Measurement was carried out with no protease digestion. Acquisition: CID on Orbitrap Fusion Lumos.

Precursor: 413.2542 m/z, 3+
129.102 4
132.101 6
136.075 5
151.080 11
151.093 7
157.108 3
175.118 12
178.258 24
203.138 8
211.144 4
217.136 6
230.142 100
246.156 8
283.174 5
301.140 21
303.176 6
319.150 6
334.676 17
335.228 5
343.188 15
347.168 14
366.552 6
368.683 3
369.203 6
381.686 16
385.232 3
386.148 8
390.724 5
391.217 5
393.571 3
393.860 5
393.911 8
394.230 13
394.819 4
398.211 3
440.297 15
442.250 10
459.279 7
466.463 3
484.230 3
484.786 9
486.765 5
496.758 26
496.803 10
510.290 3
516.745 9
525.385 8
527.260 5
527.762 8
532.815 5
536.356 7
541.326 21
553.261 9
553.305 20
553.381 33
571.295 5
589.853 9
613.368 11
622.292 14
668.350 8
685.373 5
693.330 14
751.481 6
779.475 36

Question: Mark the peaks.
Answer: 175.118 -> y1, 246.156 -> y2, 459.279 -> y4, 230.142 -> y4++, 685.373 -> y6, 343.188 -> y6++, 484.786 -> y9++, 541.326 -> y10++, 440.297 -> b4, 553.381 -> b5, 779.475 -> b7, 496.803 -> b9++, 157.108 -> y1-H2O, 385.232 -> y3-NH3, 442.250 -> y4-NH3, 571.295 -> y5-NH3, 668.350 -> y6-NH3, 334.676 -> y6-NH3++, 390.724 -> y7-H2O++, 391.217 -> y7-NH3++, 532.815 -> y10-NH3++, 536.356 -> b5-NH3, 525.385 -> a5, 751.481 -> a7, 211.144 -> int. LP

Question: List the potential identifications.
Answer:
#1 RLIGLPEGRAR (secure, 99%)

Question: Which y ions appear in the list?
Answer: y1, y2, y4, y6, y9 and y10.